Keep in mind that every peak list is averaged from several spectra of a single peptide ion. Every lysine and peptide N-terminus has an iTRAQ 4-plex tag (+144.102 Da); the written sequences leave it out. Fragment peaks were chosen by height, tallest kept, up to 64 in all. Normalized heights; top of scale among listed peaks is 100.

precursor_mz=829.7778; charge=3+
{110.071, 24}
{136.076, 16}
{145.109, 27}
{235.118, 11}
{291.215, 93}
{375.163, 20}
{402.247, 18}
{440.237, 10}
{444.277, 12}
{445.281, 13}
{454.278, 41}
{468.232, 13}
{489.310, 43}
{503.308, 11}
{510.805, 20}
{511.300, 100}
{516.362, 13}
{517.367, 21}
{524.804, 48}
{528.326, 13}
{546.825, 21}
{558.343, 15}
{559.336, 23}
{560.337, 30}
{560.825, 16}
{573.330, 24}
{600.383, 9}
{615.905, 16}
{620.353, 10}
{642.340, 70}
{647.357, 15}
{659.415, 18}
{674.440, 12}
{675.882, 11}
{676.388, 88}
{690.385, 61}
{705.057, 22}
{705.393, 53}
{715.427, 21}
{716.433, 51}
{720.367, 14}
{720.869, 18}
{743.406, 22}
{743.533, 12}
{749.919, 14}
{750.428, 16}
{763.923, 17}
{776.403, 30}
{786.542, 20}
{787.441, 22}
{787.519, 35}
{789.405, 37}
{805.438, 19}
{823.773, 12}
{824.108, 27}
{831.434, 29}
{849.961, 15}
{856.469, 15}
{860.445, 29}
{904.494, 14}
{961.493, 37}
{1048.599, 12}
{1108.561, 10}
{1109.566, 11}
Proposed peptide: DDKEKPPHFTAFMGYK 99%
PTMs: only the fixed ones
Chemical formula: C104[13C]12H175N25[15N]4O29S
Backbone bonds with an ion: 14 of 15
Assignments: y(1) +K = 291.215, y(2) +Y = 454.278, y(3) +G = 511.300, y(4) +M = 642.340, y(5) +F = 789.405, y(6) +A = 860.445, y(7) +T = 961.493, y(8) +F = 1108.561, y(11)^2+ +PPH = 720.367, y(12)^2+ +K = 856.469, y(14)^3+ +KE = 705.057, y(15)^3+ +D = 743.406, b(2) +DD = 375.163, b(3) +K = 647.357, b(4) +E = 776.403, b(5) +K = 1048.599, b(5)^2+ = 524.804, b(6)^2+ +P = 573.330, b(8)^2+ +PH = 690.385, b(9)^2+ +F = 763.923, b(11)^2+ +TA = 849.961, b(10)-H2O^2+ = 805.438, precursor-H2O^3+ = 823.773, precursor-NH3^3+ = 824.108, internal PH = 235.118, internal KE = 402.247, internal KEK = 674.440, H immonium = 110.071, Y immonium = 136.076, whole tag = 145.109, y(14)^3+ M+1 = 705.393, y(11)^2+ M+1 = 720.869, y(8) M+1 = 1109.566

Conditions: Species sampled: Plasmodium falciparum. MS/MS fragmentation: HCD.